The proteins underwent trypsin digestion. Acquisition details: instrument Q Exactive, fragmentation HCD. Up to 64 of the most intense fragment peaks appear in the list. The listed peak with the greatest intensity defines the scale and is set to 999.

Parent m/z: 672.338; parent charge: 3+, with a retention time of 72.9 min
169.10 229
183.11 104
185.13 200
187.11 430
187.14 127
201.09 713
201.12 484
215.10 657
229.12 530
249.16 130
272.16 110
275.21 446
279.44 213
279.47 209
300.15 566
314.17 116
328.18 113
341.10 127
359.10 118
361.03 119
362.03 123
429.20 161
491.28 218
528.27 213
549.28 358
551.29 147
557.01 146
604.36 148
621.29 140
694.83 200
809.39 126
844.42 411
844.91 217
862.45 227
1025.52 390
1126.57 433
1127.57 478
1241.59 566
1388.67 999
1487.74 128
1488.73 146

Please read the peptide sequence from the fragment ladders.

The neutral mass calculated from the precursor m/z 672.338 and charge 3+ is 2013.992 Da.

Reading from the C-terminal end, the y series starts at water plus a proton (19.018):
y2 275.21: +256.19 = a gap consistent with K + K
y4 491.28: +216.07 = tentatively D + T, or E + S, order unknown
y5 604.36: +113.08 = L/I
y7 862.45: +258.09 = a gap consistent with E + E
y8 1025.52: +163.07 = Y
y9 1126.57: +101.05 = T
y10 1241.59: +115.02 = D
y11 1388.67: +147.08 = F
y12 1487.74: +99.07 = V
The whole peptide (MH+) lies 527.26 above the last y ion, matching residues not identified by this step

b ions, from the N-terminus, starting at a proton (1.007):
b2 215.10: +214.09 = tentatively D + V, order unknown
b3 328.18: +113.08 = L/I
b5 528.27: +200.09 = tentatively A + E, order unknown

Putting the steps together: <gap 214.09>L<gap 200.09>VFDTY<gap 258.09>L<gap 216.07><gap 256.19>. This is not a full sequence. Leu and Ile weigh the same, so both are written L.

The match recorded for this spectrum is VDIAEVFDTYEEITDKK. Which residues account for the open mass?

VD accounts for the 214.09 gap (calc. 214.095).
AE accounts for the 200.09 gap (calc. 200.080).
EE accounts for the 258.09 gap (calc. 258.085).
TD accounts for the 216.07 gap (calc. 216.075).
KK accounts for the 256.19 gap (calc. 256.190).
Its calculated mass is 2013.978 Da, and the precursor gives 2013.992.

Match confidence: 90%
Fragment assignments:
185.13: IA internal
187.11: a2
201.09: AE internal
201.12: DI-CO internal
215.10: b2
229.12: DI internal
275.21: y2
300.15: DIA internal
314.17: IAE internal
328.18: b3
429.20: DIAE internal
491.28: y4
528.27: b5
604.36: y5
621.29: y10++
694.83: y11++
844.42: y14++
862.45: y7
1025.52: y8
1126.57: y9
1127.57: y9 isotope
1241.59: y10
1388.67: y11
1487.74: y12